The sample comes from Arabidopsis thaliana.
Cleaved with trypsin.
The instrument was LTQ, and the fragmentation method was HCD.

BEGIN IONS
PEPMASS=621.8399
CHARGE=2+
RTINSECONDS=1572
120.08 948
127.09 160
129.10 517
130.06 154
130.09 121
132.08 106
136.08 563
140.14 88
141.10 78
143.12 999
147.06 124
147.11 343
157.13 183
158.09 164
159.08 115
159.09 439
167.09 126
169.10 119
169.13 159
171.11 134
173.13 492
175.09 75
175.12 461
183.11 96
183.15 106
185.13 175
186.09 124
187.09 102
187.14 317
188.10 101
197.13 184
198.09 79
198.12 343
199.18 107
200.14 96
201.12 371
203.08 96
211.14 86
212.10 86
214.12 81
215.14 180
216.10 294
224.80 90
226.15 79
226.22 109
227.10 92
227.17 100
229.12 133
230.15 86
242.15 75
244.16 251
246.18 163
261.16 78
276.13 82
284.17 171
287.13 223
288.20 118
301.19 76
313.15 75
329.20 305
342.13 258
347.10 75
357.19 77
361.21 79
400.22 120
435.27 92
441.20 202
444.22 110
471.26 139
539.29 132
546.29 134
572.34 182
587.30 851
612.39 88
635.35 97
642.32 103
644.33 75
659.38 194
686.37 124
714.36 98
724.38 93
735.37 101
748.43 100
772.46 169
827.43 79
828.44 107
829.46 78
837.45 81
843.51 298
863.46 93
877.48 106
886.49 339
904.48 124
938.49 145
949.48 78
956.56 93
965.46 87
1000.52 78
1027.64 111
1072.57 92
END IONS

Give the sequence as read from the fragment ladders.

Precursor neutral mass is 1241.665 Da (m/z 621.8399, charge state 2+).

y ions, from the C-terminus, starting at water plus a proton (19.018):
y1 147.11: +128.09 = K
y2 246.18: +99.07 = V
y3 361.21: +115.03 = D
y5 587.30: +226.09 = a gap consistent with E + P
y6 686.37: +99.07 = V
y8 886.49: +200.12 = a gap consistent with L/I + S, or T + V
y9 1072.57: +186.08 = W
Going from the last y ion to the whole peptide (MH+): 170.10 = L/I with the terminal +57.02

b ladder from the N-terminus, baseline proton = 1.007:
b1 171.11: +170.10 = L/I with the terminal +57.02
b2 357.19: +186.08 = W
b3 444.22: +87.03 = S

The complement of y 686.37 lies 113.09 from b 444.22: L/I

Sequence with mass gaps: (cam)-LWSLV(226.09 Da)DVK. Leu and Ile weigh the same, so both are written L.

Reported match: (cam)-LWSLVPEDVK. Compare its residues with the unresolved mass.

- PE: calculated 226.095, observed 226.09
The whole peptide comes to 1241.666 Da, against 1241.665 measured.

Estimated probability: 90%
Ion assignments: [(143.12, "a1"), (587.30, "y5"), (129.10, "y1-H2O"), (159.09, "imm(W)"), (147.11, "y1"), (886.49, "y8"), (329.20, "a2"), (342.13, "PED internal"), (441.20, "VPED internal"), (246.18, "y2"), (171.11, "b1"), (539.29, "b4-H2O"), (686.37, "y6"), (130.09, "y1-NH3"), (444.22, "b3"), (1072.57, "y9"), (361.21, "y3"), (357.19, "b2")]